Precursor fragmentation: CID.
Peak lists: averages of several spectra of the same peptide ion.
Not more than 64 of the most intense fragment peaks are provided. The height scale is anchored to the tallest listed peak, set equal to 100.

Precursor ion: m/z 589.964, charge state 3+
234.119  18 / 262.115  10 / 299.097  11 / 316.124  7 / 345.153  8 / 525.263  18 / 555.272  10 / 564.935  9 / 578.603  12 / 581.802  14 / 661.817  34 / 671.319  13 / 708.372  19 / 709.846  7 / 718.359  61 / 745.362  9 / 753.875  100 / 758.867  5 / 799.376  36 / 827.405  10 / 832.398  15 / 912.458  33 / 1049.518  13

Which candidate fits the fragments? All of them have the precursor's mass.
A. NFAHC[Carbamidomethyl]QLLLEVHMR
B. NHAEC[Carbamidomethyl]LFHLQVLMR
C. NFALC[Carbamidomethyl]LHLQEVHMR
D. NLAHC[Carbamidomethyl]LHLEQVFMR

C fits best.

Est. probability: 0.99
Labelled peaks: 234.119 [a2], 262.115 [b2], 316.124 [b3-NH3], 345.153 [int(ALC[Carbamidomethyl])], 525.263 [y8^2], 581.802 [y9^2], 661.817 [y10^2], 671.319 [y5], 709.846 [y11-NH3^2], 718.359 [y11^2], 745.362 [y12-NH3^2], 753.875 [y12^2], 799.376 [y6], 827.405 [y13^2], 912.458 [y7], 1049.518 [y8]